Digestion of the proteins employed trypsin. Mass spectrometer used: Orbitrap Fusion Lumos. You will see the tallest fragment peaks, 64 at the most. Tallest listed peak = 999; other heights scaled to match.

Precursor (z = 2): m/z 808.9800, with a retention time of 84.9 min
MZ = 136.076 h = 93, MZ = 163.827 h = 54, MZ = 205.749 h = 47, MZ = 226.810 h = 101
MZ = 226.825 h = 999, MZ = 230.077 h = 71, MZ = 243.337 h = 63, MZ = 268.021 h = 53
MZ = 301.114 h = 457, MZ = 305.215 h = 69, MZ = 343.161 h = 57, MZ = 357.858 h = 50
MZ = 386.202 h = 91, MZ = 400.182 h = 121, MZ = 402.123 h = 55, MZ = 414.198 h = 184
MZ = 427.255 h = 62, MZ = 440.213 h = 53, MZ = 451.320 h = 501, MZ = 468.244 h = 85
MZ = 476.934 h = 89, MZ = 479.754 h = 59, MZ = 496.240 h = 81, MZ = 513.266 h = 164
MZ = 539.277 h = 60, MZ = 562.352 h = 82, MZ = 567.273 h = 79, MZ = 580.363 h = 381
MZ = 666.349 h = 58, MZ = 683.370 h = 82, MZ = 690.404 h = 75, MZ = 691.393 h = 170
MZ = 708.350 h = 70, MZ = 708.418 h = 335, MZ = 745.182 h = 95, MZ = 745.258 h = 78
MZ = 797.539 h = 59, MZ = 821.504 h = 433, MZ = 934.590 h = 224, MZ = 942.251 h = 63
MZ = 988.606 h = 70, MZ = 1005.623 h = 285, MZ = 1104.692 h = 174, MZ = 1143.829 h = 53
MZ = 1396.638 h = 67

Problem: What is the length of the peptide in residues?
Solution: Residues: 12.

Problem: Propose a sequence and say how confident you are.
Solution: ANDIVVALLQEK(+304.21)
Chance of being right: 0.99

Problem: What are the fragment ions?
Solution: internal ND (230.077) | b3+ (301.114) | intact tag (305.215) | internal NDI (343.161) | a4+ (386.202) | b4+ (414.198) | internal DIVV (427.255) | y1+ (451.320) | b5-NH3+ (496.240) | b5+ (513.266) | y2-H2O+ (562.352) | y2+ (580.363) | b7-NH3+ (666.349) | b7+ (683.370) | y3-H2O+ (690.404) | y3-NH3+ (691.393) | y3+ (708.418) | y4+ (821.504) | y5+ (934.590) | y6-NH3+ (988.606) | y6+ (1005.623) | y7+ (1104.692)